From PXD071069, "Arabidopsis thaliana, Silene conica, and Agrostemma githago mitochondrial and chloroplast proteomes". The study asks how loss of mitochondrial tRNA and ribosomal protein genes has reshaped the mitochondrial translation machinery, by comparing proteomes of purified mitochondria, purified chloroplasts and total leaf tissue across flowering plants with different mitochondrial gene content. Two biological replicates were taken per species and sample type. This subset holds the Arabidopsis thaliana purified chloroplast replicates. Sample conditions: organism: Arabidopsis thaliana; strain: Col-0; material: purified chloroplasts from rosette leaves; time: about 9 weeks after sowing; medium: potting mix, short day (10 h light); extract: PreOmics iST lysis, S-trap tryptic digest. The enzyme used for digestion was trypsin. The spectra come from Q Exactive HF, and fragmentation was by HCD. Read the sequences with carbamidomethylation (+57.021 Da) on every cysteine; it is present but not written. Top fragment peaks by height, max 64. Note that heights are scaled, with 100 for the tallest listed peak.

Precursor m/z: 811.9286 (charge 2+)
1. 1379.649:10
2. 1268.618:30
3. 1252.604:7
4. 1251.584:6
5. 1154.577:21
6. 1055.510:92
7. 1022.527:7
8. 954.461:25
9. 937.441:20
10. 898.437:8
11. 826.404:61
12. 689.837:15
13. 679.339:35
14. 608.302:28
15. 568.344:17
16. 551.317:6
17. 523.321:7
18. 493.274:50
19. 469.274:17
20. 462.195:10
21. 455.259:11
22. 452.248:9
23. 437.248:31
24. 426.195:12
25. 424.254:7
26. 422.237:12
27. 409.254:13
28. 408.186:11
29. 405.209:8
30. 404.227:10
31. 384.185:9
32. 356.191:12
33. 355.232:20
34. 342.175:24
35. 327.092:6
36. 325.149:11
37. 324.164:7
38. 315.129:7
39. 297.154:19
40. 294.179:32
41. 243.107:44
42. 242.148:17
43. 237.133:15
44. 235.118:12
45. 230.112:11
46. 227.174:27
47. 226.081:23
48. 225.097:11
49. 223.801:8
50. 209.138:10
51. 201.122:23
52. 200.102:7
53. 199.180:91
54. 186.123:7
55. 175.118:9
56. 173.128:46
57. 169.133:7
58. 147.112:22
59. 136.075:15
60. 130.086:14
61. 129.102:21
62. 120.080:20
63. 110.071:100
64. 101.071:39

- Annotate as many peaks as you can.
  [(147.112, "y1+"), (294.179, "y2+"), (422.237, "y3+"), (493.274, "y4+"), (608.302, "y5+"), (679.339, "y6+"), (826.404, "y7+"), (954.461, "y8+"), (1055.510, "y9+"), (1154.577, "y10+"), (1268.618, "y11+"), (227.174, "b2+"), (355.232, "b3+"), (469.274, "b4+"), (568.344, "b5+"), (129.102, "y1-H2O+"), (130.086, "y1-NH3+"), (404.227, "y3-H2O+"), (405.209, "y3-NH3+"), (937.441, "y8-NH3+"), (1251.584, "y11-NH3+"), (1379.649, "y12-NH3+"), (689.837, "y12-H2O++"), (452.248, "b4-NH3+"), (551.317, "b5-NH3+"), (199.180, "a2+"), (173.128, "int(VT-CO)"), (200.102, "int(AQ)"), (201.122, "int(VT)"), (230.112, "int(TQ)"), (242.148, "int(IQ)"), (243.107, "int(QN)"), (315.129, "int(DAQ)"), (342.175, "int(QNV)"), (356.191, "int(IQN)"), (455.259, "int(IQNV)"), (462.195, "int(QFAD)"), (101.071, "imm. Q"), (120.080, "imm. F")]

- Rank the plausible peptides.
  LIQNVTQFADAQFK
Reliability: 99%
Alternatives: none